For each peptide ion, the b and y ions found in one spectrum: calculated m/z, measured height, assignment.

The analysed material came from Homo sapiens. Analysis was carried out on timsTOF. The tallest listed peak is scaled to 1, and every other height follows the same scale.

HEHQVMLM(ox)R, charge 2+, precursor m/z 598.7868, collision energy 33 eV
BEGIN PEAKS
	267.109 (0.715) <b(2)>
	404.168 (0.883) <b(3)>
	435.238 (0.540) <y(3)>
	532.226 (0.445) <b(4)>
	566.279 (0.489) <y(4)>
	631.295 (0.423) <b(5)>
	665.347 (0.898) <y(5)>
	762.335 (0.496) <b(6)>
	793.406 (0.431) <y(6)>
	875.419 (0.394) <b(7)>
	930.465 (1.000) <y(7)>
	1022.455 (0.591) <b(8)>
	1059.507 (0.219) <y(8)>
END PEAKS

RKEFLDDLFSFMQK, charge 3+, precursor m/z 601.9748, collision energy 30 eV
BEGIN PEAKS
	275.171 (0.494) <y(2)>
	394.194 (0.357) <y(6)++>
	395.216 (0.512) <b(6)++>
	406.212 (0.351) <y(3)>
	414.246 (1.000) <b(3)>
	450.736 (0.542) <y(7)++>
	452.730 (0.607) <b(7)++>
	508.250 (0.512) <y(8)++>
	509.272 (0.560) <b(8)++>
	553.280 (0.185) <y(4)>
	561.314 (0.202) <b(4)>
	582.806 (0.583) <b(9)++>
	626.322 (0.423) <b(10)++>
	640.312 (0.482) <y(5)>
	674.398 (0.405) <b(5)>
	787.381 (0.702) <y(6)>
	789.425 (0.190) <b(6)>
	900.465 (0.202) <y(7)>
	904.452 (0.399) <b(7)>
	1015.492 (0.512) <y(8)>
	1017.536 (0.280) <b(8)>
	1130.519 (0.369) <y(9)>
	1251.637 (0.303) <b(10)>
END PEAKS

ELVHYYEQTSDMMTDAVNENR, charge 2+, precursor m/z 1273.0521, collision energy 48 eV
BEGIN PEAKS
	532.247 (0.670) <y(4)>
	642.325 (0.557) <b(5)>
	702.353 (0.454) <y(6)>
	1062.489 (0.649) <b(8)>
	1365.596 (1.000) <b(11)>
END PEAKS

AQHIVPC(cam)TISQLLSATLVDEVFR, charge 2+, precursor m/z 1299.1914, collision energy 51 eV
BEGIN PEAKS
	450.246 (0.741) <b(4)>
	549.314 (0.271) <b(5)>
	550.298 (0.729) <y(4)>
	764.394 (1.000) <y(6)>
	877.478 (0.353) <y(7)>
	978.525 (0.577) <y(8)>
END PEAKS

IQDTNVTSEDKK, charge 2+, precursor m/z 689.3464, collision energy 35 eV
BEGIN PEAKS
	242.150 (0.261) <b(2)>
	275.208 (0.178) <y(2)>
	357.177 (0.401) <b(3)>
	390.235 (0.286) <y(3)>
	458.225 (0.348) <b(4)>
	519.277 (0.146) <y(4)>
	572.267 (0.209) <b(5)>
	606.309 (0.345) <y(5)>
	671.336 (0.237) <b(6)>
	707.357 (0.648) <y(6)>
	772.384 (0.342) <b(7)>
	806.425 (0.136) <y(7)>
	859.416 (0.254) <b(8)>
	920.468 (0.195) <y(8)>
	988.458 (0.178) <b(9)>
	1021.516 (0.157) <y(9)>
	1103.485 (0.157) <b(10)>
	1136.543 (1.000) <y(10)>
	1231.580 (0.122) <b(11)>
	1264.602 (0.136) <y(11)>
END PEAKS

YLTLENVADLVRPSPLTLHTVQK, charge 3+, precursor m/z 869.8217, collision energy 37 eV
BEGIN PEAKS
	275.171 (0.341) <y(2)>
	277.155 (0.654) <b(2)>
	378.202 (0.230) <b(3)>
	491.286 (0.424) <b(4)>
	518.811 (0.903) <y(9)++>
	610.854 (0.364) <y(11)++>
	612.346 (0.318) <y(5)>
	620.329 (0.203) <b(5)>
	688.904 (0.604) <y(12)++>
	734.372 (0.152) <b(6)>
	738.438 (0.645) <y(13)++>
	794.980 (0.493) <y(14)++>
	833.440 (0.221) <b(7)>
	852.494 (0.470) <y(15)++>
	888.012 (0.396) <y(16)++>
	904.477 (0.387) <b(8)>
	937.547 (0.253) <y(17)++>
	994.568 (0.272) <y(18)++>
	1036.615 (0.277) <y(9)>
	1059.089 (1.000) <y(19)++>
	1067.089 (0.419) <b(19)++>
	1115.631 (0.502) <y(20)++>
	1117.613 (0.272) <b(20)++>
	1166.155 (0.327) <y(21)++>
	1167.147 (0.313) <b(21)++>
	1220.700 (0.318) <y(11)>
	1222.697 (0.295) <y(22)++>
	1231.657 (0.415) <b(11)>
END PEAKS

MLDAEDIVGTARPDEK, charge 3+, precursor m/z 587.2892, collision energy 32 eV
BEGIN PEAKS
	245.132 (0.344) <b(2)>
	276.155 (0.307) <y(2)>
	360.159 (0.146) <b(3)>
	408.714 (0.289) <y(7)++>
	431.196 (0.151) <b(4)>
	437.225 (0.289) <y(8)++>
	486.759 (0.268) <y(9)++>
	488.235 (0.132) <y(4)>
	543.301 (0.132) <y(10)++>
	560.238 (0.124) <b(5)>
	600.815 (0.206) <y(11)++>
	636.816 (0.206) <b(12)++>
	644.336 (0.122) <y(5)>
	665.336 (0.167) <y(12)++>
	675.265 (0.091) <b(6)>
	700.854 (0.418) <y(13)++>
	715.373 (0.144) <y(6)>
	742.856 (0.258) <b(14)++>
	758.368 (0.126) <y(14)++>
	788.349 (0.095) <b(7)>
	814.910 (0.151) <y(15)++>
	816.421 (0.287) <y(7)>
	873.442 (1.000) <y(8)>
	944.439 (0.082) <b(9)>
	972.511 (0.146) <y(9)>
	1085.595 (0.060) <y(10)>
	1200.622 (0.155) <y(11)>
	1329.664 (0.068) <y(12)>
END PEAKS

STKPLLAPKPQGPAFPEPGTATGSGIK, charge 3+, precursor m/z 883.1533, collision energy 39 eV
BEGIN PEAKS
	317.182 (0.674) <b(3)>
	609.864 (0.622) <b(12)++>
	640.403 (0.808) <b(6)>
	711.440 (0.585) <b(7)>
	715.370 (0.956) <y(15)++>
	767.443 (0.430) <b(15)++>
	856.436 (0.400) <y(18)++>
	880.491 (0.667) <b(17)++>
	888.479 (1.000) <y(10)>
	969.010 (0.430) <y(20)++>
	1004.529 (0.711) <y(21)++>
	1061.071 (0.289) <y(22)++>
	1114.574 (0.311) <y(12)>
	1166.121 (0.274) <b(24)++>
	1166.139 (0.556) <y(24)++>
	1614.812 (0.274) <y(17)>
END PEAKS

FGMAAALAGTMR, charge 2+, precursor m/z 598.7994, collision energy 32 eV
BEGIN PEAKS
	306.159 (0.123) <y(2)>
	336.138 (0.478) <b(3)>
	407.175 (0.075) <b(4)>
	407.207 (0.163) <y(3)>
	464.229 (0.451) <y(4)>
	478.212 (0.118) <b(5)>
	535.266 (0.428) <y(5)>
	549.249 (0.104) <b(6)>
	648.350 (0.400) <y(6)>
	662.333 (0.170) <b(7)>
	719.387 (0.844) <y(7)>
	733.370 (0.062) <b(8)>
	790.392 (0.126) <b(9)>
	790.424 (1.000) <y(8)>
	861.461 (0.555) <y(9)>
	992.502 (0.087) <y(10)>
	1049.523 (0.120) <y(11)>
END PEAKS

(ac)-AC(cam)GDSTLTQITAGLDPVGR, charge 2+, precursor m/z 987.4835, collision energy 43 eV
BEGIN PEAKS
	232.140 (0.371) <y(2)>
	274.086 (0.149) <b(2)>
	428.262 (0.399) <y(4)>
	446.134 (0.242) <b(4)>
	533.166 (0.512) <b(5)>
	543.289 (0.415) <y(5)>
	634.214 (0.689) <b(6)>
	656.373 (0.403) <y(6)>
	713.394 (0.294) <y(7)>
	747.298 (0.210) <b(7)>
	784.431 (1.000) <y(8)>
	848.345 (0.363) <b(8)>
	885.479 (0.314) <y(9)>
	976.404 (0.210) <b(9)>
	998.563 (0.210) <y(10)>
	1089.488 (0.371) <b(10)>
	1126.621 (0.403) <y(11)>
	1190.536 (0.395) <b(11)>
	1227.669 (0.133) <y(12)>
	1318.594 (0.218) <b(13)>
	1340.753 (0.278) <y(13)>
	1431.678 (0.238) <b(14)>
	1441.801 (0.262) <y(14)>
	1546.705 (0.181) <b(15)>
END PEAKS

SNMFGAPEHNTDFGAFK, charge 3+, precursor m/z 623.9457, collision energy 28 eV
BEGIN PEAKS
	202.082 (0.552) <b(2)>
	333.123 (0.164) <b(3)>
	365.218 (0.284) <y(3)>
	422.240 (0.592) <y(4)>
	569.308 (0.299) <y(5)>
	631.794 (0.328) <y(11)++>
	667.312 (0.458) <y(12)++>
	684.335 (0.199) <y(6)>
	695.823 (0.856) <y(13)++>
	753.309 (0.393) <b(14)++>
	769.357 (1.000) <y(14)++>
	785.383 (0.413) <y(7)>
	834.877 (0.801) <y(15)++>
	899.426 (0.403) <y(8)>
	1036.485 (0.169) <y(9)>
	1165.527 (0.254) <y(10)>
	1262.580 (0.418) <y(11)>
END PEAKS

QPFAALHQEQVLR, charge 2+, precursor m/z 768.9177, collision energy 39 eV
BEGIN PEAKS
	373.187 (0.395) <b(3)>
	387.271 (0.550) <y(3)>
	444.224 (0.411) <b(4)>
	515.261 (0.488) <b(5)>
	515.330 (0.372) <y(4)>
	628.345 (0.426) <b(6)>
	644.373 (0.597) <y(5)>
	765.404 (0.434) <b(7)>
	772.431 (0.690) <y(6)>
	893.463 (0.341) <b(8)>
	909.490 (1.000) <y(7)>
	1022.505 (0.582) <b(9)>
	1022.574 (0.798) <y(8)>
	1093.611 (0.907) <y(9)>
	1164.648 (0.271) <y(10)>
	1249.632 (0.798) <b(11)>
	1311.717 (0.326) <y(11)>
END PEAKS